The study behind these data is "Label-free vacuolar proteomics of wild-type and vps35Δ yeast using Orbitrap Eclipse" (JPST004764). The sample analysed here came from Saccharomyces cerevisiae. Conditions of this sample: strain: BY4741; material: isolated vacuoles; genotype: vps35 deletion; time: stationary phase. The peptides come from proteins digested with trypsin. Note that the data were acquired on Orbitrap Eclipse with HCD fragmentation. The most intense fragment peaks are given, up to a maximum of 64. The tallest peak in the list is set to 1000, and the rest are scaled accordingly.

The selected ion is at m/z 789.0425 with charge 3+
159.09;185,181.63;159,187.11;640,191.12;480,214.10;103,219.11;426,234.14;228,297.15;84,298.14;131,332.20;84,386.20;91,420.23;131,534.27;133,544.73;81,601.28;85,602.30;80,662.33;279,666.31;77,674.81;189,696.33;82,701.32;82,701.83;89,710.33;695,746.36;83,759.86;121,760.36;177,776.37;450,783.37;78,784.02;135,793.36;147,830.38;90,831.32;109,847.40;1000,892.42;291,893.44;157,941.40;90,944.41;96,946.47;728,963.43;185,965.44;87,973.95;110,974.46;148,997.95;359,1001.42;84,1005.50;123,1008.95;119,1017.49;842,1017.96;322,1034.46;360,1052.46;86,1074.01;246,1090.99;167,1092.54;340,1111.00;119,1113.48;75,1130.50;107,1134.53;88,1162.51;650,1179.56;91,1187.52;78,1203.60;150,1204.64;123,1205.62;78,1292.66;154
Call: AFISYHDEAQK[Carboxymethyl]AVANGANWSK 75%
Precursor neutral mass: 2364.106 Da
Fragment assignments:
immonium W	159.09
a2	191.12
b2	219.11
y2	234.14
b3	332.20
AQK[Carboxymethyl] internal	386.20
y3	420.23
y4	534.27
y11²⁺	602.30
y6	662.33
b11²⁺	674.81
b12-H2O²⁺	701.32
b12²⁺	710.33
b13²⁺	759.86
b13²⁺ iso1	760.36
y7	776.37
parent-NH3³⁺	783.37
y8-NH3	830.38
y8	847.40
y16²⁺	892.42
y9	946.47
b8	963.43
y17-NH3²⁺	965.44
y17²⁺	973.95
y17²⁺ iso1	974.46
y18-NH3²⁺	1008.95
b9	1034.46
y19²⁺	1074.01
a10	1134.53
b10	1162.51
y11	1203.60